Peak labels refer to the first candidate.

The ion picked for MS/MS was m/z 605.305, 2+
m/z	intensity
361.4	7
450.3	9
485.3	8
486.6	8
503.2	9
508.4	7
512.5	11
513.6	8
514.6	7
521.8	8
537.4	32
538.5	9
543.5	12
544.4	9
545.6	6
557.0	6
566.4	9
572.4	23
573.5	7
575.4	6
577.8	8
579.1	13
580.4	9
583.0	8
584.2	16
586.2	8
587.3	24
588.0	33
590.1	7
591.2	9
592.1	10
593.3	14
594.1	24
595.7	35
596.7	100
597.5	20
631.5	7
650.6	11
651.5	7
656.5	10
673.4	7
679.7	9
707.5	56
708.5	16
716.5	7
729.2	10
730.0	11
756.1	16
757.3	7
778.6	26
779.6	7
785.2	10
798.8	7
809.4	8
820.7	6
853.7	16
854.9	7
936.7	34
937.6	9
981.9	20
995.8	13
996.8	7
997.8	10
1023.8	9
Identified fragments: y3 +FQR = 450.3 | y4 +S = 537.4 | y5 +L = 650.6 | y6 +G = 707.5 | y7 +A = 778.6 | y9 +GT = 936.7 | y10 +S = 1023.8 | y10++ = 512.5 | b7 = 673.4 | b5-H2O = 485.3 | parent-H2O++ = 596.7 | y4 isotope = 538.5 | y6 isotope = 708.5 | y7 isotope = 779.6 | y9 isotope = 937.6
Assignment: WSGTAGLSFQR - confident, 99%
Mods: none
Chemical formula: C54H80N16O16
Calculated mass: 1208.5938 Da
Matched intensity: 38%
Measured neutral mass: 1208.595 Da
Order taken from the database: G3-T4, F9-R11

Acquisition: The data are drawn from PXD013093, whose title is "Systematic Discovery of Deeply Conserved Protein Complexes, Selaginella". The sample material stems from Selaginella moellendorffii. Sample conditions: run type: fraction series; material: green tissue; extract: native protein extract, size exclusion chromatography; fraction: SEC fraction 05. The proteins were cleaved with trypsin. The measurements were made on Orbitrap Fusion Lumos. The fragment scans are low resolution (about ±0.5 m/z).